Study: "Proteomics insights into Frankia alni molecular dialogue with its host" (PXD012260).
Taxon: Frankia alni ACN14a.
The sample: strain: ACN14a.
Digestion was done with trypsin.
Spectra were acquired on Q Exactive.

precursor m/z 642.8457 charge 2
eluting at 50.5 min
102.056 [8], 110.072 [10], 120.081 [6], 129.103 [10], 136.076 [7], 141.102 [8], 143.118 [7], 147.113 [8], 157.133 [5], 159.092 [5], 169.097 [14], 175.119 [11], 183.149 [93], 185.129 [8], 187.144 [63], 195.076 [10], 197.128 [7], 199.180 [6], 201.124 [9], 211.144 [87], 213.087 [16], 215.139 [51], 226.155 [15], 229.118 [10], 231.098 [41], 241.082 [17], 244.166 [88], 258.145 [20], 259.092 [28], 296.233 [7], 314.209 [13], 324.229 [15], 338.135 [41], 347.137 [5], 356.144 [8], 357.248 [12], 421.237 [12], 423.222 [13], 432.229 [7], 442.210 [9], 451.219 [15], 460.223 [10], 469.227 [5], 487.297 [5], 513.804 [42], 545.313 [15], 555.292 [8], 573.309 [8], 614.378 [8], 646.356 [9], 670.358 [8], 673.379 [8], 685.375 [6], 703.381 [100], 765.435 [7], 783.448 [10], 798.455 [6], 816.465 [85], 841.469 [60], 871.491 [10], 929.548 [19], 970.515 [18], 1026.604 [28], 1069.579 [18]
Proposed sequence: EEPLIGTGMLPK [99%]
Molecular formula: C57H97N13O18S
Monoisotopic mass: 1283.6795 Da
Precursor error: -2.1 ppm
Explained intensity: 61%
Backbone bonds with an ion: 9 of 11
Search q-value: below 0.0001
Protein: Serine--tRNA ligase (serS, Q0RNT4)
Residues: 210-221
Measured neutral mass: 1283.677 Da
Stretches of unproven order: G8-M9
Fragment assignments:
102.06: a1
129.10: y1-H2O
147.11: y1
183.15: int. PL-CO
211.14: int. PL
226.16: y2-H2O
231.10: a2
241.08: b2-H2O
244.17: y2
259.09: b2
324.23: int. PLI
338.14: b3-H2O
347.14: int. GTGM
356.14: b3
357.25: y3
451.22: b4-H2O
469.23: b4
513.80: y10++
545.31: y5
646.36: y6
685.38: y7-H2O
703.38: y7
798.46: y8-H2O
816.47: y8
929.55: y9
1026.60: y10